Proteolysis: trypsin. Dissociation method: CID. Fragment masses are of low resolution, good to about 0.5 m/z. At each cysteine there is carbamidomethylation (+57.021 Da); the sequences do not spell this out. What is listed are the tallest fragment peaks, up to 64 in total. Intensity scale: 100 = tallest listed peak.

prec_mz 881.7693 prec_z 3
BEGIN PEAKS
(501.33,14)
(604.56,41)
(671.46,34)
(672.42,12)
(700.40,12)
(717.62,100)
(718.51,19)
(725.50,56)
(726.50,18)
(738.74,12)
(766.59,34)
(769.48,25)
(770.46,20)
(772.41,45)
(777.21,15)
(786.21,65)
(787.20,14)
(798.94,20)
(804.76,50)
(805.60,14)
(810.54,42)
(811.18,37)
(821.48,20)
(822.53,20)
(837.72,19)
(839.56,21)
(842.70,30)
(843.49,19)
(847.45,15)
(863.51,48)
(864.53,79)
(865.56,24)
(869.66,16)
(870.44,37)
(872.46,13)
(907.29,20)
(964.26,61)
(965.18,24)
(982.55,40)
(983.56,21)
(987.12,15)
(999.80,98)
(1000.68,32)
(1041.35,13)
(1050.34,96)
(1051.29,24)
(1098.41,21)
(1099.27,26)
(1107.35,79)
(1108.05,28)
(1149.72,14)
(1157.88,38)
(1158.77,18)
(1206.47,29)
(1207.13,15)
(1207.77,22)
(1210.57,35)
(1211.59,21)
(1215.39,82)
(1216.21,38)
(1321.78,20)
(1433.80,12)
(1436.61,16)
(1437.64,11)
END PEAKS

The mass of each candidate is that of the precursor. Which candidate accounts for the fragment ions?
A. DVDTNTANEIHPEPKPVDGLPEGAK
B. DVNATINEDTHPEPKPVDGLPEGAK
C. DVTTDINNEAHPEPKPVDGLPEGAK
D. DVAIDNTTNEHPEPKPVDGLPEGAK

Option A. b and y ion matches: 19 for A, 14 for B, 15 for C and 14 for D.

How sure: 99%
Explained peaks: 501.33 y5 | 604.56 y12^2 | 671.46 y7 | 672.42 y7+i | 700.40 b7-NH3 or y20^3 | 717.62 y14^2 | 738.74 y21^3 | 769.48 y8-NH3 | 772.41 y22^3 | 786.21 y15^2 or y8 | 810.54 y23^3 | 842.70 y16^2 | 907.29 y17^2 | 964.26 y18^2 | 982.55 y10 | 983.56 y10+i | 987.12 b18^2 | 999.80 y19^2 | 1050.34 y20^2 | 1107.35 y21^2 | 1157.88 y22^2 | 1207.77 y12 | 1210.57 b11 | 1211.59 b11+i | 1215.39 y23^2 | 1433.80 y14 | 1436.61 b13 | 1437.64 b13+i